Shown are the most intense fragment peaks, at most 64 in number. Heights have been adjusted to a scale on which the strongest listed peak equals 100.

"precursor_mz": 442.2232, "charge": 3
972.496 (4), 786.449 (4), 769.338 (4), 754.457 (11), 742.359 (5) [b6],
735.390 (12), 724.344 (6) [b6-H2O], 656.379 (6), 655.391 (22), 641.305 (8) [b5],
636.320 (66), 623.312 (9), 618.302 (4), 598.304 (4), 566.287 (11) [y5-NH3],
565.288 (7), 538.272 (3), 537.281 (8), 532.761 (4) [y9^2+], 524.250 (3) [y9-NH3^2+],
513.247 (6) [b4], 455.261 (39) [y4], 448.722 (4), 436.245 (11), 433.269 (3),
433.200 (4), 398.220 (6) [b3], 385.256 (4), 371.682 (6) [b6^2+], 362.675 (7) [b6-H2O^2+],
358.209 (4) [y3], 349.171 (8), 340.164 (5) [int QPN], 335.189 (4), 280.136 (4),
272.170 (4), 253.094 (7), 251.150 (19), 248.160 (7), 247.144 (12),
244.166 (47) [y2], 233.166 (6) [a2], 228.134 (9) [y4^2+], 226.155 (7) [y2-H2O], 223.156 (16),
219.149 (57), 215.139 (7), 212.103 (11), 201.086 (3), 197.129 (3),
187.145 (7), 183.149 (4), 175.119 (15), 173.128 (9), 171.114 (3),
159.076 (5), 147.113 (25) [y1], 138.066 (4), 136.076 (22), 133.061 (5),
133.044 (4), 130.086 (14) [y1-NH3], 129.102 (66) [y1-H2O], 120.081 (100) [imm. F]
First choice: FIHDQTQPNPK
Certainty: 90%
Runners-up: none
Calculated monoisotopic mass: 1323.6571 Da; Bond coverage: 9 of 10; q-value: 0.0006; Order not shown by the fragments: F1-I2

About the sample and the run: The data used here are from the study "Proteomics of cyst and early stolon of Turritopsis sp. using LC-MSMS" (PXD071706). Recorded for this sample: organism: Turritopsis sp; material: cyst; treatment: mechanical injury. Enzymatic digestion was performed using trypsin. Acquired on LTQ Orbitrap with HCD.